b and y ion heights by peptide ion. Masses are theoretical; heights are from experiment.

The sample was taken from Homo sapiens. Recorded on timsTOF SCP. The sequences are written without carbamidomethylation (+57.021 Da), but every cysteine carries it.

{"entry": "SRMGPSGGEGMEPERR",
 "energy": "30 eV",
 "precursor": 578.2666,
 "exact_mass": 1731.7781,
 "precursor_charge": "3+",
 "productMz": [244.140, 331.220, 409.203, 432.202, 437.714, 502.235, 524.221, 557.315, 602.772, 616.287, 673.309, 745.330, 779.840, 859.373, 916.394, 1003.463, 1047.435, 1176.477],
 "intensity": [54, 51, 62, 100, 89, 70, 51, 49, 65, 85, 45, 100, 93, 30, 65, 54, 51, 35],
 "assignment": ["b2", "y2", "y6^2", "b4", "y7^2", "y8^2", "b11^2", "y4", "y11^2", "b6", "b7", "y14^2", "b15^2", "b9", "b10", "y8", "b11", "b12"]}

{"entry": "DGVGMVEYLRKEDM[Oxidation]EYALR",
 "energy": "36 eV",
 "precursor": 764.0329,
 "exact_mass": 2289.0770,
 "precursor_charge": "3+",
 "productMz": [272.124, 329.146, 359.240, 460.186, 559.254, 688.297, 689.345, 720.369, 798.381, 866.422, 915.956, 964.444, 981.477, 1009.987],
 "intensity": [41, 100, 60, 70, 40, 61, 80, 81, 38, 64, 89, 55, 76, 86],
 "assignment": ["b3", "b4", "y3", "b5", "b6", "b7", "b12^2", "y11^2", "y6", "y13^2", "y14^2", "b9", "y15^2", "y16^2"]}

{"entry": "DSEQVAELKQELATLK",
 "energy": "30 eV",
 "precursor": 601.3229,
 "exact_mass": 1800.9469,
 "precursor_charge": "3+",
 "productMz": [332.109, 361.245, 401.737, 432.282, 460.167, 465.785, 522.327, 545.366, 559.236, 586.848, 622.366, 630.273, 671.901, 674.408, 735.930, 759.316, 800.451, 802.467, 843.967, 872.400, 930.562, 1000.495, 1243.726],
 "intensity": [25, 31, 28, 30, 19, 33, 54, 21, 21, 29, 100, 25, 38, 17, 25, 15, 25, 19, 25, 16, 19, 13, 20],
 "assignment": ["b3", "y3", "y7^2", "y4", "b4", "y8^2", "y9^2", "y5", "b5", "y10^2", "y11^2", "b6", "y12^2", "y6", "y13^2", "b7", "y14^2", "y7", "y15^2", "b8", "y8", "b9", "y11"]}

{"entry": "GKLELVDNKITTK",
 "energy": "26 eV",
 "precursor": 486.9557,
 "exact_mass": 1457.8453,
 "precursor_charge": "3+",
 "productMz": [295.697, 299.208, 349.208, 352.719, 428.250, 459.766, 462.292, 516.308, 541.334, 555.830, 580.830, 590.387, 637.372, 640.403, 704.430, 755.430, 819.457, 869.473, 918.525, 1031.609],
 "intensity": [57, 32, 40, 56, 49, 71, 83, 73, 60, 54, 100, 39, 73, 90, 37, 40, 73, 37, 6, 14],
 "assignment": ["y5^2", "b3", "y3", "y6^2", "b4", "y8^2", "y4", "y9^2", "b5", "b10^2", "y10^2", "y5", "y11^2", "b6", "y6", "b7", "y7", "b8", "y8", "y9"]}

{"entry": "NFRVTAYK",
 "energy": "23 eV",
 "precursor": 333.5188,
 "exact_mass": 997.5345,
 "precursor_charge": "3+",
 "productMz": [310.176, 369.219, 381.213, 418.220, 482.261, 581.329],
 "intensity": [73, 100, 98, 89, 54, 42],
 "assignment": ["y2", "y6^2", "y3", "b3", "y4", "y5"]}

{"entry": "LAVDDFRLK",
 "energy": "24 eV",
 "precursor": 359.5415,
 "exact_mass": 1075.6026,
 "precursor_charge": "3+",
 "productMz": [282.187, 397.214, 446.748, 482.267, 563.366, 678.393, 793.420, 892.489],
 "intensity": [96, 11, 89, 99, 100, 73, 59, 42],
 "assignment": ["y4^2", "y6^2", "y7^2", "y8^2", "y4", "y5", "y6", "y7"]}